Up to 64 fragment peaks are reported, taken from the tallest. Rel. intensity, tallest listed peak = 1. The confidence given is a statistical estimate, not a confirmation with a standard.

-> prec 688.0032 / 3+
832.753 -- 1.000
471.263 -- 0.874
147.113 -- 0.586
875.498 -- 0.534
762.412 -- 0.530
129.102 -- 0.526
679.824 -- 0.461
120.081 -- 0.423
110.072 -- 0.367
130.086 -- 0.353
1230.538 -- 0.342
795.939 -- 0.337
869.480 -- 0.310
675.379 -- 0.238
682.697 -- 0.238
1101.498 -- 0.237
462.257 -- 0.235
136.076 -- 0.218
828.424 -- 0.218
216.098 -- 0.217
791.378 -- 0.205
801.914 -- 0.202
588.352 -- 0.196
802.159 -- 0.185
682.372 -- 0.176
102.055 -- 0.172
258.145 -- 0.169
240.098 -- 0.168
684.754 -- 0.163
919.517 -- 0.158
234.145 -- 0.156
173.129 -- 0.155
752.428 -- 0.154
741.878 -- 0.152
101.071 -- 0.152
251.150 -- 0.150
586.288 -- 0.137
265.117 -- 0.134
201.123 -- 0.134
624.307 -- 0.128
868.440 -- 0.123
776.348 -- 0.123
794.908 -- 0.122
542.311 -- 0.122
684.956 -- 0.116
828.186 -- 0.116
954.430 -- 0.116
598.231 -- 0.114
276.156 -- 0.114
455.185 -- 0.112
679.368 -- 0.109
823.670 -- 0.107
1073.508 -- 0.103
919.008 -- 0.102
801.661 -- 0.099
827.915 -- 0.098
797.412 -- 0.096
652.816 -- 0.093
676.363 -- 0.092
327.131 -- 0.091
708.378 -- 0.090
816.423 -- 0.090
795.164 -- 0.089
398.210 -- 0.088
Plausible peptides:
1. EQSQPCAENTVLSSGLTAAR: 60%
Precursor neutral mass: 2060.988 Da
Labelled peaks:
- 875.50: y9
- 762.41: y8
- 675.38: y7
- 588.35: y6
- 102.06: a1
- 240.10: b2-H2O
- 101.07: immonium Q
- 455.19: b4-H2O
- 327.13: b3-H2O

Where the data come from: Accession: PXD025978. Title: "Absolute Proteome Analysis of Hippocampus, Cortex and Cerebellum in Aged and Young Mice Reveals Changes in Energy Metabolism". This sample is of Mus musculus origin. The sample: strain: C57BL/10J; extract: SDS lysate, MED FASP LysC and trypsin digest. Peptides were generated by digestion with trypsin. Instrument: Q Exactive HF; fragmentation: HCD.